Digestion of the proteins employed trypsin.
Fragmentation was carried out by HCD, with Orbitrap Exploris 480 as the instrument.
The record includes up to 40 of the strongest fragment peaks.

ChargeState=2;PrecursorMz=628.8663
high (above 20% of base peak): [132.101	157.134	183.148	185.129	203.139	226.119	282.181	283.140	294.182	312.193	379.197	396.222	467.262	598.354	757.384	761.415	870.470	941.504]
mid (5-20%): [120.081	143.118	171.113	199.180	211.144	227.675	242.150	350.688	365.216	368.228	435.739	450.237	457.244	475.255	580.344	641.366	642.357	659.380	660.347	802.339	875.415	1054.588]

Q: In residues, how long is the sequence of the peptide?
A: It contains 12 residues.

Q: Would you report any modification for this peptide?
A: None.

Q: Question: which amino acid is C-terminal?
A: Leucine or isoleucine (L/I)

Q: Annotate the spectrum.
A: {"y1 +L": 132.101, "y2 +A": 203.139, "y6": 598.354, "y7 +Y": 761.415, "b2 +LA": 185.129, "b3 +P": 282.181, "b6 +ITY": 659.380, "b9 +PQG": 941.504, "b10 +L": 1054.588, "b6-H2O": 641.366, "a2": 157.134, "int. GL-CO": 143.118, "int. GL": 171.113, "int. PI-CO": 183.148, "int. PI": 211.144, "int. PQ": 226.119, "int. GLA": 242.150, "int. PQG": 283.140, "int. PIT-H2O": 294.182, "int. PIT": 312.193, "int. PQGL": 396.222, "int. PQGLA": 467.262, "int. PITY": 475.255}

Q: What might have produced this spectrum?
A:
1. LAPITYPQGLAL, probability 0.99